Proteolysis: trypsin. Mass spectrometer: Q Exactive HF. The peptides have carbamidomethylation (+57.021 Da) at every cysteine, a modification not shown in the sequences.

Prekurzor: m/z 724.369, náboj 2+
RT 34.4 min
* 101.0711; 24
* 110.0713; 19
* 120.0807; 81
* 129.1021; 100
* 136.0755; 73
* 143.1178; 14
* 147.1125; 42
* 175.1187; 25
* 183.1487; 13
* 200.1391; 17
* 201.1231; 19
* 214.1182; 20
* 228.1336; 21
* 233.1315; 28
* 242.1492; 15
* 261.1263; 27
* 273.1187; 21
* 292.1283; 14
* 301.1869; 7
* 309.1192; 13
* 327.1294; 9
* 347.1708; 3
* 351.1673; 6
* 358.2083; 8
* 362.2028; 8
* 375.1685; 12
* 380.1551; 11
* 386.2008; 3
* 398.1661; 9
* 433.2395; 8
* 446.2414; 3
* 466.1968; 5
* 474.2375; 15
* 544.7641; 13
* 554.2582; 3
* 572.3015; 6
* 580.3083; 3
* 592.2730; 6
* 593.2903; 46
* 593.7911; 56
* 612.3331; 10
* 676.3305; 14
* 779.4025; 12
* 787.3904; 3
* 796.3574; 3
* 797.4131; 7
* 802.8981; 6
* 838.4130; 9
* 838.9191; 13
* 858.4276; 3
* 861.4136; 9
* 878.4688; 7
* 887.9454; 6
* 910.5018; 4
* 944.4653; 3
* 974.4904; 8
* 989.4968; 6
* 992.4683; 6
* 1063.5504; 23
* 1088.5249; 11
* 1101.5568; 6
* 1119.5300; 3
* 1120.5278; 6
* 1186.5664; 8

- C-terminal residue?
  Lysine, symbol K.

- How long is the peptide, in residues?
  Number of residues: 13.

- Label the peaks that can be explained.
  129.10 is y1-H2O, 147.11 is y1, 233.13 is a2, 261.13 is b2, 101.07 is Imm-Q, 474.24 is b4, 676.33 is y6, 375.17 is b3, 612.33 is y6-CH4SO, 861.41 is y8, 974.49 is y9, 797.41 is y8-CH4SO, 351.17 is y3, 466.20 is y4, 910.50 is y9-CH4SO, 347.17 is a3, 446.24 is a4

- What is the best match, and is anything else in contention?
  M[Oxidation]LNVIGQPIDGM[Oxidation]K (secure)

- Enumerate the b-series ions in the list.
  b2, b3 and b4.

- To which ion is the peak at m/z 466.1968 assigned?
  Ion y4 is the peak at m/z 466.1968: the last 4 residues (DGMK), charge 1+.

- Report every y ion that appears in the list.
  y1, y3, y4, y6, y8 and y9.